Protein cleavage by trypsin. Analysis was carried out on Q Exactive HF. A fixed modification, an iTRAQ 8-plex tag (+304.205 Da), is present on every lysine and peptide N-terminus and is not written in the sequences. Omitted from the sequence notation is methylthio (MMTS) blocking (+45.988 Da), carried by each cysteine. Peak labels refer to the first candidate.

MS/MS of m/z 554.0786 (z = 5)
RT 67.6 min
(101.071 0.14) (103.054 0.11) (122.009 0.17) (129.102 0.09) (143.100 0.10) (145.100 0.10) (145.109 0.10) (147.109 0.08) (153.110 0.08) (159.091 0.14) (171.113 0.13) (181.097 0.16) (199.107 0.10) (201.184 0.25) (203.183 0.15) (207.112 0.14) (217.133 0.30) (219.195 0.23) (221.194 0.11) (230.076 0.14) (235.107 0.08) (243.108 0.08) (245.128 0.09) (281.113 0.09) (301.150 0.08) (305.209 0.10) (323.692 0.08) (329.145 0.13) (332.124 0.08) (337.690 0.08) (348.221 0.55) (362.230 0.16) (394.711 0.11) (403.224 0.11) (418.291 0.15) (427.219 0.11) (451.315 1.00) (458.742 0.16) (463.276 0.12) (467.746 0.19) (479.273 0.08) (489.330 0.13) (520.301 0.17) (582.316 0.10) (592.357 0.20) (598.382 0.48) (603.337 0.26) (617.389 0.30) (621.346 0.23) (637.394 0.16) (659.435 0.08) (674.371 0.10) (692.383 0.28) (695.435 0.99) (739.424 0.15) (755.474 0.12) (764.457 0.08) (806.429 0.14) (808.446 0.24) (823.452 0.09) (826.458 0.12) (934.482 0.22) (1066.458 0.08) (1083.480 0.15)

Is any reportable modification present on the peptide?
Modifications to report: none.

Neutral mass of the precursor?
Neutral mass: 2765.357 Da; formula: (m/z − 1.00728) × 5.

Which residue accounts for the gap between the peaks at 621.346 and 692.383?
For a gap of 71.037, the match is alanine (A), with residue mass 71.037.

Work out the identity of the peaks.
451.315 [y1]; 695.435 [y3]; 348.221 [y3++]; 598.382 [y2]; 217.133 [internal-FP-CO]; 692.383 [b5]; 603.337 [b4-H2O]; 621.346 [b4]; 934.482 [b7]; 520.301 [b3]; 181.097 [internal-PT-H2O]; 362.230 [b1]; 1083.480 [b8]; 207.112 [internal-SF-CO]; 101.071 [imm. Q]; 806.429 [b6]; 230.076 [internal-DGG]; 171.113 [internal-PT-CO]; 329.145 [internal-DGGV]; 463.276 [b2]; 427.219 [internal-PTID]; 674.371 [b5-H2O]; 199.107 [internal-PT]; 305.209 [whole tag]; 245.128 [internal-FP]; 1066.458 [b8-NH3]; 243.108 [internal-NQ]; 235.107 [internal-SF]

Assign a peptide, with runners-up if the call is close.
GTGTANQCPTIDGGVDSFPFK
Posterior probability: 99%
Close rivals: none in contention

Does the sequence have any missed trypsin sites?
None present.